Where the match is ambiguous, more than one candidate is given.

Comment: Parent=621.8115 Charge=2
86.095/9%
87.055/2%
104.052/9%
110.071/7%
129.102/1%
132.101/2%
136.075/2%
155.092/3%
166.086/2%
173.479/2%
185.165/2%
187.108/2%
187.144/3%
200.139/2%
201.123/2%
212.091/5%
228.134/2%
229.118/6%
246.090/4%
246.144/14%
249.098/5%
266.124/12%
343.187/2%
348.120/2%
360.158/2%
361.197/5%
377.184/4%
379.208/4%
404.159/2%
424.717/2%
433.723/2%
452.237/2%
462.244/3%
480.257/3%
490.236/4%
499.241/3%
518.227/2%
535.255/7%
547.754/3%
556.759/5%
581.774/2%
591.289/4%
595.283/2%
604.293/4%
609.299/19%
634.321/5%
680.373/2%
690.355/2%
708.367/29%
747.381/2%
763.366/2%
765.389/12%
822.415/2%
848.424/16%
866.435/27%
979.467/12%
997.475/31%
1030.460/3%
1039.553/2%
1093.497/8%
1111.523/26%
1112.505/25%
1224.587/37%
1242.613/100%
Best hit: HQITEVGTMNL
Assignment confidence: 0.70
Next best: HQLTEVGTMNI 0.25
The sequence fits with Ile and with Leu.
Annotated peaks for the first candidate:
immonium L/I 86.10
immonium N 87.06
immonium M 104.05
immonium H 110.07
y1 132.10
y2-H2O 228.13
y2-NH3 229.12
internal MN 246.09
y2 246.14
b2-NH3 249.10
b2 266.12
y3-NH3 360.16
b3-H2O 361.20
y3 377.18
b3 379.21
internal GTMN 404.16
b8-H2O 2+ 424.72
b8 2+ 433.72
b4-H2O 462.24
b4 480.26
b9-H2O 2+ 490.24
b9 2+ 499.24
y5-NH3 518.23
y5 535.26
b10-NH3 2+ 547.75
b5-H2O 591.29
b5 609.30
y6 634.32
a6 680.37
b6-H2O 690.36
b6 708.37
b7-H2O 747.38
y7 763.37
b7 765.39
b8-H2O 848.42
b8 866.44
b9-H2O 979.47
b9 997.48
b10 1111.52
parent 1242.61

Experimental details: Sampled organism(s): Homo sapiens. Sample details: run type: fraction series; strain: SK-N-MC expressing HLA-A*02:01; material: cells; health: Ewing sarcoma; treatment: untreated; extract: HLA class I peptides (bb7.2 immunoprecipitation); fraction: 10. Protease treatment was omitted before the peptides were measured. Data were collected on Orbitrap Fusion.